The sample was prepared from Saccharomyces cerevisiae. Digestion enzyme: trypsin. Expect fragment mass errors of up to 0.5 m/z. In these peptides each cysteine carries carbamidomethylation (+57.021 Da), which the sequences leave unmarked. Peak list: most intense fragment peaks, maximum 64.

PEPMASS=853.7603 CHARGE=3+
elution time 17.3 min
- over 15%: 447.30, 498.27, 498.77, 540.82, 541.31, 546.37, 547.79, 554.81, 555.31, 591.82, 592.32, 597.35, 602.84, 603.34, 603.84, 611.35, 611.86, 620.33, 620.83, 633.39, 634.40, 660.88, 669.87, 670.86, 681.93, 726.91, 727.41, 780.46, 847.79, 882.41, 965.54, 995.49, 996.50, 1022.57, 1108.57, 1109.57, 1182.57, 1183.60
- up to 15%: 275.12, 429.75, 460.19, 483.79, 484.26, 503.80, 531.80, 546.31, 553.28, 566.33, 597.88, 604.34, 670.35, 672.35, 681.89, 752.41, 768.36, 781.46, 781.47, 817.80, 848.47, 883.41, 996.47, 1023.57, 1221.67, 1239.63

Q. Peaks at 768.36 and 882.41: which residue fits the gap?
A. Gap of 114.05 observed, consistent with residue mass 114.04 for asparagine (N).

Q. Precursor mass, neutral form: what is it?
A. From (m/z − 1.00728) × 3 we get 2558.259 Da.

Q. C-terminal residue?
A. That is lysine (K).

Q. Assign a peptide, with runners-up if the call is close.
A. NTATQDHNIILVGCGGQFSVSGGVK (very high, 99%)

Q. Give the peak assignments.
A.
447.30  y5
498.27  b9^2 or b5-18
546.37  y6
554.81  b10^2
591.82  y12^2
603.34  a6
611.35  b11^2
620.33  y13^2
633.39  y7
634.40  y7 isotope
660.88  b12^2
669.87  y14^2
768.36  b7
780.46  y8
781.46  y8 isotope
847.79  precursor-18^3
882.41  b8
883.41  b8 isotope
965.54  y10
995.49  b9
996.47  b9 isotope
1022.57  y11
1023.57  y11 isotope
1108.57  b10
1109.57  b10 isotope
1182.57  y12
1183.60  y12 isotope
1221.67  b11
1239.63  y13

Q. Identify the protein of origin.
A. Guanine nucleotide exchange factor SRM1 (SRM1, P21827), residues 443 to 467.

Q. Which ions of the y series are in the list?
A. y5, y6, y7, y8, y10, y11, y12, y13 and y14.